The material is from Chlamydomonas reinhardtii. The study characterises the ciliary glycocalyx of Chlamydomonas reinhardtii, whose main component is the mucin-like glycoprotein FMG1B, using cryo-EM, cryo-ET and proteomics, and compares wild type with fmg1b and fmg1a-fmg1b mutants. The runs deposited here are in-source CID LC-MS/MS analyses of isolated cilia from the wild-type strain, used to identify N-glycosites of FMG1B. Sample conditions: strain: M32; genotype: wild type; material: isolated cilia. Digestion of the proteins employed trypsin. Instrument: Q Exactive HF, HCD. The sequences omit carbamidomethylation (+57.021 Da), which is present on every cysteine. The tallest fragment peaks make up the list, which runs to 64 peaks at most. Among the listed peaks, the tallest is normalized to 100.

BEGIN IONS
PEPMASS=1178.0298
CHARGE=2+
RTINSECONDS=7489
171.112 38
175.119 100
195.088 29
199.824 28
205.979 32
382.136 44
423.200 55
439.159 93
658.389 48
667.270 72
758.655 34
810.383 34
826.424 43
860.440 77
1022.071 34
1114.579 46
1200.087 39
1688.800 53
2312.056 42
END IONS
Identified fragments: [(175.119, "y1 +R"), (658.389, "y5"), (860.440, "y7 +SD"), (1688.800, "y15"), (382.136, "b3 +DEH"), (439.159, "b4 +G"), (667.270, "b6 +ID"), (171.112, "internal GI"), (195.088, "internal HG"), (423.200, "internal HGID")]
Rank 1: DEHGIDPTGTYHGDSDLQLER 90%
Modified residues: none | Chemical formula: C98H147N29O39 | Bonds covered: 6 of 20 | Residues whose order the peaks leave open: D1-H3, I5-D6, P7-D14, S15-D16, L17-E20